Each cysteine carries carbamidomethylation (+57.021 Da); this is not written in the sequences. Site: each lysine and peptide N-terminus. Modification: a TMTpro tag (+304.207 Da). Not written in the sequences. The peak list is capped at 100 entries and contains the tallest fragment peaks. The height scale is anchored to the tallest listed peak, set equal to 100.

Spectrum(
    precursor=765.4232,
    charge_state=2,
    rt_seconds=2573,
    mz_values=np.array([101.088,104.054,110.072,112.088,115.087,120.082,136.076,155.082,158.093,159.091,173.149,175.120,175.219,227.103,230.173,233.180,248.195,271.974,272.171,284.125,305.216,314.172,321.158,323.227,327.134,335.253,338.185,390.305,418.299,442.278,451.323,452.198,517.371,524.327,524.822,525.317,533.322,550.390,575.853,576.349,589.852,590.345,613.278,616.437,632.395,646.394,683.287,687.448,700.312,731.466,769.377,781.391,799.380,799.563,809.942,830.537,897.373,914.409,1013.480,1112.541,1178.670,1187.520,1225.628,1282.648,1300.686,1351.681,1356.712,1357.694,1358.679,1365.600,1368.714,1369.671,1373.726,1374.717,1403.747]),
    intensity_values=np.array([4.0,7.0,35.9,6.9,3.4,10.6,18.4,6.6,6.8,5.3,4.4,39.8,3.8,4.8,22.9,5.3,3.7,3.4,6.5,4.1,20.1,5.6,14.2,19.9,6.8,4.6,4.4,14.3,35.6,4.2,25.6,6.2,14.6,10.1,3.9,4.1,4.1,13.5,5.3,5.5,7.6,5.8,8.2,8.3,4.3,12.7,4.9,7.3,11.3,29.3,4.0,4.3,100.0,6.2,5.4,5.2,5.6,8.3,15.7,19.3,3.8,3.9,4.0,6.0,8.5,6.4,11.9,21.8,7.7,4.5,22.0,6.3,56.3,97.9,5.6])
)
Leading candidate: LVVDVSGSMYR 99%
Precursor error: +4.9 ppm
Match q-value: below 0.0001
Species: Mus musculus
Measured neutral mass: 1528.832 Da
Labelled peaks: y1 (175.120) | y2 (338.185) | y5 (613.278) | y6 (700.312) | y7 (799.380) | y8 (914.409) | y9 (1013.480) | y10 (1112.541) | b1 (418.299) | b2 (517.371) | b3 (616.437) | b4 (731.466) | b5 (830.537) | y1-17 (158.093) | y2-17 (321.158) | y3-17 (452.198) | y6-17 (683.287) | y8-17 (897.373) | a1 (390.305) | int(VVD) (314.172) | Imm-M (104.054) | Imm-R-17 (112.088) | Imm-Y (136.076) | whole tag (305.216)

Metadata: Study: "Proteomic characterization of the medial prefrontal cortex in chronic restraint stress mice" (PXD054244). The specimen is from Mus musculus. Experimental condition: material: medial prefrontal cortex. The digesting enzyme was trypsin. MS/MS acquired on Orbitrap Fusion Lumos.